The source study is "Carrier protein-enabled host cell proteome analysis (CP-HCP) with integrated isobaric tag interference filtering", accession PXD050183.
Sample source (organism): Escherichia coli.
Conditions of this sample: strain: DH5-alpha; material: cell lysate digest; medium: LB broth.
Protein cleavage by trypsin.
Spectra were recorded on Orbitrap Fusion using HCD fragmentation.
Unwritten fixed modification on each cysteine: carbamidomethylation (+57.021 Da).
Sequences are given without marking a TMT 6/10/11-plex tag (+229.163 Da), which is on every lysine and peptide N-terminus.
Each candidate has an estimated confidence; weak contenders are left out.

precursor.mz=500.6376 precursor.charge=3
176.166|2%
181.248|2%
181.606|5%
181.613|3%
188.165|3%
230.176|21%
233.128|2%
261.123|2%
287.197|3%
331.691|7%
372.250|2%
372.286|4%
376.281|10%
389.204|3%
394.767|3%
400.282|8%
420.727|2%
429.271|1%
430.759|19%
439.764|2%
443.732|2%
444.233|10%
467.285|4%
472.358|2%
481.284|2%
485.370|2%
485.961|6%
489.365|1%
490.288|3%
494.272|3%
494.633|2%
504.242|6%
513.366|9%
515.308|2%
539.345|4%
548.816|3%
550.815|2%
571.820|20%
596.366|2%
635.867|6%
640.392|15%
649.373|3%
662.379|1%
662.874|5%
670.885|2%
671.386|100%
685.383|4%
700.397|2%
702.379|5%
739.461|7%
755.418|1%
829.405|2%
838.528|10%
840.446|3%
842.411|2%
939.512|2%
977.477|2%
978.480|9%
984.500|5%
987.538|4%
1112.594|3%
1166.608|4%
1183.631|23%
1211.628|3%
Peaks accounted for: nothing assigned
Top candidate: unidentified